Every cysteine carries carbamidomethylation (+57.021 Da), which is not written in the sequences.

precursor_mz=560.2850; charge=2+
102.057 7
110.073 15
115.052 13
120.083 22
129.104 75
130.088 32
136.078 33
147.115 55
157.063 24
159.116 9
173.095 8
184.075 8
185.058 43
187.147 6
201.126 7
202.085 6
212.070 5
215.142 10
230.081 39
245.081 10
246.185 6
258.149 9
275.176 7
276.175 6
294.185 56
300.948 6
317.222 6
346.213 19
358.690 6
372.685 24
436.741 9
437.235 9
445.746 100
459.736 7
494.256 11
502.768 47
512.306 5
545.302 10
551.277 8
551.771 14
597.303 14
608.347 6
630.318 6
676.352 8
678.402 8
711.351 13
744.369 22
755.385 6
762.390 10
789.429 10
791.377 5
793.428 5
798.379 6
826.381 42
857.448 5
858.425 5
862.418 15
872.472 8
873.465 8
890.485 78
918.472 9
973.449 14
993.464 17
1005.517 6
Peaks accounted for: 102.057 = Imm-E, 120.083 = Imm-F, 129.104 = y1-H2O, 130.088 = y1-NH3, 147.115 = y1, 202.085 = a2, 212.070 = b2-H2O, 230.081 = b2, 276.175 = y2-H2O, 294.185 = y2, 436.741 = y7-H2O²⁺, 437.235 = y7-NH3²⁺, 445.746 = y7²⁺, 494.256 = y8-NH3²⁺, 502.768 = y8²⁺, 551.277 = precursor-H2O²⁺, 551.771 = precursor-NH3²⁺, 597.303 = internal-PDRVE, 678.402 = y5, 793.428 = y6, 826.381 = b7, 872.472 = y7-H2O, 873.465 = y7-NH3, 890.485 = y7, 973.449 = b8
Best match: N(+0.98)NPDRVEFK
Confidence: 70%
Other contenders: NN(+0.98)PDRVEFK (30%)
Localization is not certain.

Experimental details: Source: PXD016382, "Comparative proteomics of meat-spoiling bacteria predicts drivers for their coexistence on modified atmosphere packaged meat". Conditions of this sample: material: bacterial cells; medium: meat simulation medium; time: exponential growth phase. Proteolysis was carried out with trypsin. The mass spectrometer used was Q Exactive HF-X, with HCD as the fragmentation method.